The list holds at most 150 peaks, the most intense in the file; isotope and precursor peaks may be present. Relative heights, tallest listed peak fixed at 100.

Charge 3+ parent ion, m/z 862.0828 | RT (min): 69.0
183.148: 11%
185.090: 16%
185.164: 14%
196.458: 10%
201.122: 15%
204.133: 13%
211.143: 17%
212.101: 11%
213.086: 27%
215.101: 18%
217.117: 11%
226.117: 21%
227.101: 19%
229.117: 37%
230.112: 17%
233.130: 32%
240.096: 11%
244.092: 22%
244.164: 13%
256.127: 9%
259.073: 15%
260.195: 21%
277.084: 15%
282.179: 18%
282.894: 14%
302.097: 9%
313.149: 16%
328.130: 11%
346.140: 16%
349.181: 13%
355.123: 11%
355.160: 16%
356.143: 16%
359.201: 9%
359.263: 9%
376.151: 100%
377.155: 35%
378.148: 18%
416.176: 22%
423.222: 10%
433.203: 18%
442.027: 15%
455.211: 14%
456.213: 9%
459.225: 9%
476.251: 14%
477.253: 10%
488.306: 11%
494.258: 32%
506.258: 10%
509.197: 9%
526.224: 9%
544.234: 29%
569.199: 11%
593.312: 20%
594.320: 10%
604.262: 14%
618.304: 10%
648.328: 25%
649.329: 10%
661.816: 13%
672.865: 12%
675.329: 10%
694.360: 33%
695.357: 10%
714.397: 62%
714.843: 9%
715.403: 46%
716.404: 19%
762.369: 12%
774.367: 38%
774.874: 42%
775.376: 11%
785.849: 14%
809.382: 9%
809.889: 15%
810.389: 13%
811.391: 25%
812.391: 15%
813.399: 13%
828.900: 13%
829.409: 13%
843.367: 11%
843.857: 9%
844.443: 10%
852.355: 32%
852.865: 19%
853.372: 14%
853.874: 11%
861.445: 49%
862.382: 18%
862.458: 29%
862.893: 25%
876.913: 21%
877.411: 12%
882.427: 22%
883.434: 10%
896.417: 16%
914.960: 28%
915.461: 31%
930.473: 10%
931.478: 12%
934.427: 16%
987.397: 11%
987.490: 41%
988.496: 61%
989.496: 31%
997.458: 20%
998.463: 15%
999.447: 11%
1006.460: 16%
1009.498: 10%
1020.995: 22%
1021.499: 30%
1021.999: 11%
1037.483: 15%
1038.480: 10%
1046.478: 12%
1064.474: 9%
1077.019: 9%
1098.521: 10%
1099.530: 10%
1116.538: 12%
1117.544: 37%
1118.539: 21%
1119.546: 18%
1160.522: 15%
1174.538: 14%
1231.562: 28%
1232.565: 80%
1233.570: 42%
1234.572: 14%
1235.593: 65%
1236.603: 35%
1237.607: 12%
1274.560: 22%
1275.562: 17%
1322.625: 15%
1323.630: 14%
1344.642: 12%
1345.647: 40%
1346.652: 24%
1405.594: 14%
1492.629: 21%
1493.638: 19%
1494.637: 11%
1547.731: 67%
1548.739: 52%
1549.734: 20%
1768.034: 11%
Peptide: TADQQPDPLAPQSPELSDTPHSPR (confidence 90%)
Modifications: none
Mass error: +2.5 ppm
Matched intensity: 28%
Cleavages seen: 13 of 23
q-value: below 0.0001
Protein: Ubiquitin carboxyl-terminal hydrolase (USP10, A0A671XR58)
Identified fragments: internal-PLA = 282.179, internal-PQS = 313.149, y_3 = 359.201, b_4 = 416.176, internal-PDPL = 423.222, internal-PDPLA = 494.258, b_5-H2O = 526.224, b_5 = 544.234, y_5 = 593.312, internal-PLAPQS = 594.320, y_11++ = 618.304, y_12++ = 661.816, y_6 = 694.360, y_14++ = 774.367, y_14++ iso1 = 774.874, y_14++ iso2 = 775.376, y_7 = 809.382, y_15++ = 809.889, y_15++ iso1 = 810.389, y_8 = 896.417, y_17++ = 914.960, y_17++ iso1 = 915.461, y_9 = 1009.498, y_19++ = 1020.995, y_19++ iso1 = 1021.499, y_19++ iso2 = 1021.999, b_10 = 1037.483, b_10 iso1 = 1038.480, b_11-H2O = 1116.538, y_11 = 1235.593, y_11 iso1 = 1236.603, y_11 iso2 = 1237.607, y_12 = 1322.625, y_12 iso1 = 1323.630, y_14 = 1547.731, y_14 iso1 = 1548.739, y_14 iso2 = 1549.734

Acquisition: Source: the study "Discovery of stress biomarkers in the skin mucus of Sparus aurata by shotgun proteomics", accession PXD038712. Sample organism: Sparus aurata. enzyme=trypsin. Source instrument: Q Exactive.